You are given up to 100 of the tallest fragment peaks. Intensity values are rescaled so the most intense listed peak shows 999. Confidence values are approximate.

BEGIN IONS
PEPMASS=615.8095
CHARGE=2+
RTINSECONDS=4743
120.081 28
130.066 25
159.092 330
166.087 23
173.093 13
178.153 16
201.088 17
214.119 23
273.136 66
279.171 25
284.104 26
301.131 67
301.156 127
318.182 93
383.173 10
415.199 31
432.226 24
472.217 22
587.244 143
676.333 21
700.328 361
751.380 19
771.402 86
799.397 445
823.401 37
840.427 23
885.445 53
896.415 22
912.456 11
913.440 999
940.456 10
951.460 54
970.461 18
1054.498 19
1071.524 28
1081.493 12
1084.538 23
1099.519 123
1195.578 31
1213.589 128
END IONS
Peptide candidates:
#1 READDIVNWL (99%)
Modified residues: none
Molecular formula: C54H83N15O18
Intensity explained: 81%
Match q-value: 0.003
Precursor neutral mass: 1229.604 Da
Order not shown by the fragments: R1-D4
Assignments: 159.09 Imm-W; 173.09 int EA-CO; 201.09 int EA; 214.12 int VN; 273.14 int NW-CO; 301.13 int NW; 318.18 y2; 415.20 y3-NH3; 432.23 y3; 472.22 b4; 587.24 b5; 700.33 b6; 771.40 a7; 799.40 b7; 885.45 a8; 896.42 b8-NH3; 913.44 b8; 1071.52 a9; 1099.52 b9

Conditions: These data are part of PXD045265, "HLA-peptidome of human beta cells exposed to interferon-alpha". organism=Homo sapiens. Experimental condition: strain: ECN90 beta-cell line; material: pancreatic beta cells; treatment: interferon-alpha; fraction: even HPLC fractions pool. No protease step here; the peptides were measured undigested. The instrument was Q Exactive HF.